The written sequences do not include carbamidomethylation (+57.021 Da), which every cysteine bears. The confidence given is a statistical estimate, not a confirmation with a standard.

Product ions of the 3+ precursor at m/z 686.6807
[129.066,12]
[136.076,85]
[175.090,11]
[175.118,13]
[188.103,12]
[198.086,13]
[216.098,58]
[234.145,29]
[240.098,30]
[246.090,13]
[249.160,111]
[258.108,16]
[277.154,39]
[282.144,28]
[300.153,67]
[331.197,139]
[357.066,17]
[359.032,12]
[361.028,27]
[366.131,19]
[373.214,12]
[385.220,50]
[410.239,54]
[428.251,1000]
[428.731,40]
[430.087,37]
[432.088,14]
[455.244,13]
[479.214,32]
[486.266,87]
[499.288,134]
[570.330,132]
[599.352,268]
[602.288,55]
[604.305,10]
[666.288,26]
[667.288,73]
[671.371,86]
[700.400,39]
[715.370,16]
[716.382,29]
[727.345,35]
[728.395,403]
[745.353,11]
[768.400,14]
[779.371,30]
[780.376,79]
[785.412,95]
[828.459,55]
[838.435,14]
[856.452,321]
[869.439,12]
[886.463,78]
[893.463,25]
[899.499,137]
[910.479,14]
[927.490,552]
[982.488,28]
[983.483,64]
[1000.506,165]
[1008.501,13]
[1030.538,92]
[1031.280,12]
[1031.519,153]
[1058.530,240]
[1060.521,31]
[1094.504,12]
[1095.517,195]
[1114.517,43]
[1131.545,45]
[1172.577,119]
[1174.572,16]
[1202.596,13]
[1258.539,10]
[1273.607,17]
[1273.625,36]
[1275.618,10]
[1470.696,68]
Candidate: RLDTLEQAMNTNTAAPPSK
Posterior probability: 99%
Lower-ranked matches: none
Mods: none
Precursor mass error: -0.4 ppm
Explained intensity: 79%
Bonds covered: 15 of 18
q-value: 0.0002
Residues the ladder does not order: R1-D3, S18-K19
What each peak is:
y2 234.145
y3 331.197
y4 428.251
y5 499.288
y6 570.330
y7 671.371
y8 785.412
y9 886.463
y10 1000.506
y11 1131.545
y12 1202.596
b3 385.220
b4 486.266
b5 599.352
b6 728.395
b7 856.452
b7^2 428.731
b8 927.490
b9 1058.530
b10 1172.577
b11 1273.625
b14^2 780.376
y4-H2O 410.239
y6-NH3^2 277.154
y9-NH3 869.439
y10-H2O 982.488
y10-NH3 983.483
y11-NH3 1114.517
b7-H2O 838.435
b8-H2O^2 455.244
b13-H2O 1470.696
a6 700.400
a7 828.459
a8 899.499
a9 1030.538
NT-CO internal 188.103
NT-H2O internal 198.086
NT internal 216.098
EQ-H2O internal 240.098
MN internal 246.090
EQ internal 258.108
PPS internal 282.144

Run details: The study covers Spodoptera frugiperda and Trichoplusia ni. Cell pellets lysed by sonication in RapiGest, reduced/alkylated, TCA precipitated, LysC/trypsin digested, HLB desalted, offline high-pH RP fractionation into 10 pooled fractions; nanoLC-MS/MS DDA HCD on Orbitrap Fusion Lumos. Experimental condition: strain: High Five; material: cells; extract: tryptic peptides, high pH reversed-phase prefractionated; method: MaxQuant Andromeda peak list, HCD FTMS. Protease for the digest: trypsin. Charge deconvolution was applied to those fragments whose charge was readable.